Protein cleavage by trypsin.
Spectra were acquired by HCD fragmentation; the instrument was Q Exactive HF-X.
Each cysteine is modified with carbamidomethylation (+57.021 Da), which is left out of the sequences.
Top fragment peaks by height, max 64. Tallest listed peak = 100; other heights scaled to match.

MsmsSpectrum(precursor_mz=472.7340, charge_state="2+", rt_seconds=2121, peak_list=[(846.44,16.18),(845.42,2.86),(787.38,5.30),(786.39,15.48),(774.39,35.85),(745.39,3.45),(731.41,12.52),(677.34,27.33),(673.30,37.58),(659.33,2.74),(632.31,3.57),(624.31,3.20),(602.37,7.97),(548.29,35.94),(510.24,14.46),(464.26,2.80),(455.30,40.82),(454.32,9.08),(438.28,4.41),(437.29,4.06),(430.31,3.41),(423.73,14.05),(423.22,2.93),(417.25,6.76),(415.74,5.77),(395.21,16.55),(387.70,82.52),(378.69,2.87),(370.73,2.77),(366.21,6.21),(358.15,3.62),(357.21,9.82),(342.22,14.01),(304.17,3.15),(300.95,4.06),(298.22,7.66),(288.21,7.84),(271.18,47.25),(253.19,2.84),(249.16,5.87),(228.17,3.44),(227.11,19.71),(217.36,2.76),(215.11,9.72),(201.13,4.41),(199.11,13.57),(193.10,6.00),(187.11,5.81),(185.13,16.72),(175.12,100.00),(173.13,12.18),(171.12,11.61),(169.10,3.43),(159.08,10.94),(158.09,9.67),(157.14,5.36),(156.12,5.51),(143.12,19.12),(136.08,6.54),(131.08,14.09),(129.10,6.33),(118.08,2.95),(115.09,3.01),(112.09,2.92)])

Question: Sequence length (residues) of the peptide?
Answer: 8 residues long.

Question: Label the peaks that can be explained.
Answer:
112.09	imm R-NH3
131.08	a2
136.08	imm Y
158.09	y1-NH3
159.08	b2
175.12	y1
395.21	y3
510.24	y4
673.30	y5
786.39	y6

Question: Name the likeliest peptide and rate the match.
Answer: SAIYDGYR
Posterior probability: 0.98